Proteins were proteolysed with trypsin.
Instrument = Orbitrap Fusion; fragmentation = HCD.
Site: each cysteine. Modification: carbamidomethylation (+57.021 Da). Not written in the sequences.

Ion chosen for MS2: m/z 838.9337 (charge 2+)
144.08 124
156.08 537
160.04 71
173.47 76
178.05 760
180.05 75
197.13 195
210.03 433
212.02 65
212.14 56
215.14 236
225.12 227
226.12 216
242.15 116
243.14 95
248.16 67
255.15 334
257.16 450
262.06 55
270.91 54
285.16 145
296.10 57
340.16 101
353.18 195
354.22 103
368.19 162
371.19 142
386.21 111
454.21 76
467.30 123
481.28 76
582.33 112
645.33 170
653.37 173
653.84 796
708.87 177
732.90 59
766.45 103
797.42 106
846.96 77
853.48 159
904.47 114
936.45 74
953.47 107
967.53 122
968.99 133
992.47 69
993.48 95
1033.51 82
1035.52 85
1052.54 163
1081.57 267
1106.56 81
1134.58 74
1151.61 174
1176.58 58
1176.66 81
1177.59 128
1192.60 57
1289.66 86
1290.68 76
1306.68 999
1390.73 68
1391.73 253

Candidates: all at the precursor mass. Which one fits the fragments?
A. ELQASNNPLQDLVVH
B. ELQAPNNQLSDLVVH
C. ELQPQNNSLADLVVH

Option C, ELQPQNNSLADLVVH.

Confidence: confident, 99%
Ions assigned: 156.08: y1; 215.14: a2; 225.12: b2-H2O; 226.12: int. QP; 242.15: int. LQ; 243.14: b2; 255.15: y2; 340.16: int. PQN; 353.18: b3-H2O; 354.22: y3; 371.19: b3; 386.21: int. NSLA; 454.21: int. PQNN; 467.30: y4; 582.33: y5; 645.33: y12-NH3++; 653.37: y6; 653.84: y12++; 708.87: y13-H2O++; 766.45: y7; 853.48: y8; 967.53: y9; 1081.57: y10; 1192.60: y11-NH3; 1289.66: y12-NH3; 1306.68: y12